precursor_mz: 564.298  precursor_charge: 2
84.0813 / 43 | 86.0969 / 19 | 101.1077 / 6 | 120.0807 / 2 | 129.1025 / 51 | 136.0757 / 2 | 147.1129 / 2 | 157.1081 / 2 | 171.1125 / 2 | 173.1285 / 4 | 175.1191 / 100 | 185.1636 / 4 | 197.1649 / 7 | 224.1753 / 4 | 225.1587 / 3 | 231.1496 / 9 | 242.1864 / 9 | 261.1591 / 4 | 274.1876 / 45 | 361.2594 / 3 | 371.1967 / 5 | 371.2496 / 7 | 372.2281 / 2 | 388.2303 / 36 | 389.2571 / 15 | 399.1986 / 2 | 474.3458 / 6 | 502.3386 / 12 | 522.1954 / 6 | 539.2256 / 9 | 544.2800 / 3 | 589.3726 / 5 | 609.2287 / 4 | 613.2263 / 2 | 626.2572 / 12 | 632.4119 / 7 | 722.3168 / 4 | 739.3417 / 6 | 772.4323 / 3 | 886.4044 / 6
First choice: KLFLSC[+47.9847]NVR, fairly confident
Mods: trioxidation on C6
Molecular formula: C48H82N14O15S
Calculated monoisotopic mass: 1126.5805 Da
Share of listed intensity explained: 77%
Protein: Acyl-coenzyme A thioesterase THEM4 (THEM4, A1A4L1)
Protein's organism: Bos taurus
Precursor neutral mass: 1126.581 Da
Stretches of unproven order: K1-L2
Fragment ions: 175.1191: y1 | 274.1876: y2 | 388.2303: y3 | 539.2256: y4 | 626.2572: y5 | 739.3417: y6 | 886.4044: y7 | 242.1864: b2 | 389.2571: b3 | 502.3386: b4 | 589.3726: b5 | 157.1081: y1-H2O | 522.1954: y4-NH3 | 609.2287: y5-NH3 | 722.3168: y6-NH3 | 224.1753: b2-H2O | 225.1587: b2-NH3 | 372.2281: b3-NH3 | 101.1077: a1 | 361.2594: a3 | 474.3458: a4 | 261.1591: int(LF) | 84.0813: immonium K-NH3 | 86.0969: immonium L/I | 120.0807: immonium F

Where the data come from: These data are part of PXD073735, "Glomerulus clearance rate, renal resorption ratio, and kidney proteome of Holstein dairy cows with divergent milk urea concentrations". Sampled organism(s): Bos taurus. The sample: strain: German Holstein; material: kidney cortex and medulla; medium: total mixed ration, 15% crude protein. Protein cleavage by trypsin. Tandem mass spectra were obtained on Q Exactive HF.